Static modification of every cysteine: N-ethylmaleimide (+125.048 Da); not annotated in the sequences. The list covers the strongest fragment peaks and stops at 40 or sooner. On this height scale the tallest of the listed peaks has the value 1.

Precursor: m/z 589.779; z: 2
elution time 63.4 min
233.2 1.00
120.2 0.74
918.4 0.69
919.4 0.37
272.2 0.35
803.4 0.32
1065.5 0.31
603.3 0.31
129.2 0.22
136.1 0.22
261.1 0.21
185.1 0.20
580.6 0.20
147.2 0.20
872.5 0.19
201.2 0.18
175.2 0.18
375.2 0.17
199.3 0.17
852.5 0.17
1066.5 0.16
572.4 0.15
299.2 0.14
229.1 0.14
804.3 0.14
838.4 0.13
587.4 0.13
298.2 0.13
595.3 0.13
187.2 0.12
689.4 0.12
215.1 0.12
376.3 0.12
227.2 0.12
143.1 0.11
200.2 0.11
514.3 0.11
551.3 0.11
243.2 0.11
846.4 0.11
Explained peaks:
| m/z | ion |
|---|---|
| 233.2 | a2 |
| 120.2 | immonium F |
| 918.4 | y7 |
| 919.4 | y7 iso1 |
| 803.4 | y6 |
| 1065.5 | y8 |
| 603.3 | y4 |
| 129.2 | y1-H2O |
| 261.1 | y2 or b2 |
| 580.6 | prec-H2O++ |
| 147.2 | y1 |
| 375.2 | y3 |
| 1066.5 | y8 iso1 |
| 243.2 | b2-H2O or y2-H2O |
Assignment: LFDSICNNK
Probability correct: 0.99
Calculated monoisotopic mass: 1177.5438 Da | Matched intensity: 56% | Neutral mass: 1177.543 Da | Residues whose order the peaks leave open: S4-I5

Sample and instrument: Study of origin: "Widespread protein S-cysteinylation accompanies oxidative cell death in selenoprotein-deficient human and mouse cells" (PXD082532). The study covers Homo sapiens and Mus musculus. Experimental condition: extract: in-gel tryptic digest. Proteolytic enzyme: trypsin. Fragmentation by HCD; spectra measured on Orbitrap Fusion Lumos. Expect fragment mass errors of up to 0.5 m/z.